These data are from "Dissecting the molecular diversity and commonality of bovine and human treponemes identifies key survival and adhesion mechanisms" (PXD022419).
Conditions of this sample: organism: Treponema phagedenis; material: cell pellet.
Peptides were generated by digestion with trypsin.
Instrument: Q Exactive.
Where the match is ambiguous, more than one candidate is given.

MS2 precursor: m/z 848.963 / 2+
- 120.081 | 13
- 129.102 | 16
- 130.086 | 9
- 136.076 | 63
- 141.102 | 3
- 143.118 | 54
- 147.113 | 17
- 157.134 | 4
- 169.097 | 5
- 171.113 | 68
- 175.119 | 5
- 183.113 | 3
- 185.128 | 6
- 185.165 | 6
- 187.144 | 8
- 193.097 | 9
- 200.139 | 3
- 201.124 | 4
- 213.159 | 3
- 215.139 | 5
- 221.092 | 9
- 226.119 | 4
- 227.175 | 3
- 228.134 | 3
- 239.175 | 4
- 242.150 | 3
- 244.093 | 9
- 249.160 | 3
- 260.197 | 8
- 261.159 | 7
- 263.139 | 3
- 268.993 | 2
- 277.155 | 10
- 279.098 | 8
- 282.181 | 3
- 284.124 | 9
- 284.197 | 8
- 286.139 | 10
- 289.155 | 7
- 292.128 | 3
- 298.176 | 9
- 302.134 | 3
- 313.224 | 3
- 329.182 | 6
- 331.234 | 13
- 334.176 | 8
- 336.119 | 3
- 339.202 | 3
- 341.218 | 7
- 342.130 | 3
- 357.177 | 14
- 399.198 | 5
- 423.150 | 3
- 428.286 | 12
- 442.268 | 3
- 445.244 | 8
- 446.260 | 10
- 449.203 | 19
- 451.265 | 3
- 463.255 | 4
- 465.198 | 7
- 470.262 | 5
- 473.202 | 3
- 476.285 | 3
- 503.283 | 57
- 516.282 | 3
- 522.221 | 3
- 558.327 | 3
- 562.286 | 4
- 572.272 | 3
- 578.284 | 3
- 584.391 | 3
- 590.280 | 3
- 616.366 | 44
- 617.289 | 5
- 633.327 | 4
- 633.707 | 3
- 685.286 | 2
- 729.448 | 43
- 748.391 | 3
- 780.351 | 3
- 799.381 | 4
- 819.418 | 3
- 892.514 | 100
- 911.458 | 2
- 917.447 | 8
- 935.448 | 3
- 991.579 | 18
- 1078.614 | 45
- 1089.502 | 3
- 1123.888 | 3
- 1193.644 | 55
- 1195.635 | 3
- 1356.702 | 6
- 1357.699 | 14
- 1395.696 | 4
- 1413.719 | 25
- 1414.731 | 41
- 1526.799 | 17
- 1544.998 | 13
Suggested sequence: AVLGYDSVYLLGDAIK
Confidence: high, 99%
PTMs: none; Intensity explained: 78%; Bond coverage: 14 of 15; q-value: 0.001; Neutral mass: 1695.911 Da; Stretches of unproven order: A1-V2
Peak identities:
129.10	y1-H2O
130.09	y1-NH3
136.08	immonium Y
143.12	a2
147.11	y1
157.13	AI-CO internal
171.11	b2
185.13	AI internal
185.17	VL-CO internal
193.10	GY-CO internal
213.16	VL internal
221.09	GY internal
227.18	LL internal
244.09	GDA internal
249.16	YL-CO internal
260.20	y2
263.14	VY internal
277.16	YL internal
279.10	YD internal
284.12	DSV-H2O internal
284.20	b3
286.14	LGD internal
302.13	DSV internal
313.22	y3-H2O
331.23	y3
334.18	LGY internal
336.12	GYD internal
341.22	b4
357.18	LGDA internal
423.15	GYDS internal
446.26	y4
449.20	LGYD internal
463.26	SVYL internal
465.20	YDSV internal
503.28	y5
616.37	y6
729.45	y7
892.51	y8
991.58	y9
1078.61	y10
1193.64	y11
1356.70	y12
1413.72	y13
1414.73	y13 isotope
1526.80	y14